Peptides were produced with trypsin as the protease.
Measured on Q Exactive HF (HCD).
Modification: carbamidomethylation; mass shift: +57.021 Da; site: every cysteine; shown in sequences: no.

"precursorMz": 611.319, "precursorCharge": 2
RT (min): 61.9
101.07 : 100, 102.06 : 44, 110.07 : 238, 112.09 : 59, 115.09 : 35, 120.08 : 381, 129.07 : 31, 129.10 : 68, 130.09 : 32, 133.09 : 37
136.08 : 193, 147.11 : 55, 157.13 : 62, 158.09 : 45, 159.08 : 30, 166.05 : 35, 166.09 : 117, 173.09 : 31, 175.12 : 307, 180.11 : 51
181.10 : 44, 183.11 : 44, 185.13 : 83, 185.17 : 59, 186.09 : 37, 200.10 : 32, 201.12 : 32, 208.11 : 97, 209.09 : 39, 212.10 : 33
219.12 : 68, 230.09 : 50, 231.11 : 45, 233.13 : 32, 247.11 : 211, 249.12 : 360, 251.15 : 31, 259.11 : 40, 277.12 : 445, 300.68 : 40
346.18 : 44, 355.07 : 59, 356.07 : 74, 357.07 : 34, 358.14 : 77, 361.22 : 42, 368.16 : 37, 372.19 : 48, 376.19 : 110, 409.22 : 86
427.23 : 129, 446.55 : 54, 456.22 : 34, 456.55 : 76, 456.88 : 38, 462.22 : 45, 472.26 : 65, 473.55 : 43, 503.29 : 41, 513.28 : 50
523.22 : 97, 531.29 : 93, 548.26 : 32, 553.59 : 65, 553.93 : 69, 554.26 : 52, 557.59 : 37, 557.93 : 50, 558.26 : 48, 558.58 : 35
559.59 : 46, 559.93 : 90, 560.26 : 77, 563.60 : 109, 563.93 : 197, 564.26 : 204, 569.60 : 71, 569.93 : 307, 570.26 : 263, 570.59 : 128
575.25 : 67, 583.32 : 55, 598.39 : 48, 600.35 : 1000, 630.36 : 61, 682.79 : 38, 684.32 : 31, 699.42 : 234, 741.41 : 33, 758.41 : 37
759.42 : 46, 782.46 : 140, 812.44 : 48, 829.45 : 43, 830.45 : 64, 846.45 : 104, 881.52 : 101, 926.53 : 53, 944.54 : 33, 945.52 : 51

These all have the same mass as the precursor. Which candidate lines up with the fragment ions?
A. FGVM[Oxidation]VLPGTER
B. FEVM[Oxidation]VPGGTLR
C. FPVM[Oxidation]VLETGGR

Chosen: B (FEVM[Oxidation]VPGGTLR). Matched b and y ion counts: 2 for A, 9 for B and 1 for C.

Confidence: 99%
Peak annotations: 600.35 y6; 277.12 b2; 120.08 immonium F; 249.12 a2; 175.12 y1; 699.42 y7; 782.46 y8-CH4SO; 846.45 y8; 881.52 y9-CH4SO; 523.22 b4; 112.09 immonium R-NH3; 583.32 y6-NH3; 945.52 y9; 158.09 y1-NH3; 346.18 VM[Oxidation]V internal; 102.06 immonium E; 503.29 y5; 300.68 y6++; 259.11 b2-H2O; 212.10 PGG internal